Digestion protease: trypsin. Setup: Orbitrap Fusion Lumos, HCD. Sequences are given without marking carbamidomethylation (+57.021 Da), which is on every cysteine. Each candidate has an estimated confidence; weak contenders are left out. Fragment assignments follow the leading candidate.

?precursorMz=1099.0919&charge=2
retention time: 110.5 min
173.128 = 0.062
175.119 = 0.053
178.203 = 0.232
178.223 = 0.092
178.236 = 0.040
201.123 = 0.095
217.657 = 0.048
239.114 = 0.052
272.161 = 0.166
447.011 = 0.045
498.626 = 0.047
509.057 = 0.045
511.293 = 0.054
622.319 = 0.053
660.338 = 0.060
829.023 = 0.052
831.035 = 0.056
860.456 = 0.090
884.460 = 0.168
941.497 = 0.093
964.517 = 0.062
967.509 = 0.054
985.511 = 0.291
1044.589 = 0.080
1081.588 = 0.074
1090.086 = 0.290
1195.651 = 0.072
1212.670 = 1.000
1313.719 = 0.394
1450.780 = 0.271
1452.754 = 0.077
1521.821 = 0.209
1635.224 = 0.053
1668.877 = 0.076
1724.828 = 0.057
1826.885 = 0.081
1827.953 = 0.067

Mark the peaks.
175.119 -> y1 | 660.338 -> y6 | 860.456 -> y8 | 1044.589 -> y10 | 1212.670 -> y12 | 1313.719 -> y13 | 1450.780 -> y14 | 1521.821 -> y15 | 1668.877 -> y16 | 201.123 -> b2 | 272.161 -> b3 | 884.460 -> b9 | 985.511 -> b10 | 1195.651 -> y12-NH3 | 511.293 -> b6-H2O | 967.509 -> b10-H2O | 173.128 -> a2 | 1090.086 -> precursor-H2O++ | 239.114 -> internal HT

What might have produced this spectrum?
SLAVGTFAHTPALASLGLSNNR
Probability: 0.99
Also possible: none

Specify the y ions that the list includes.
y1, y6, y8, y10, y12, y13, y14, y15 and y16.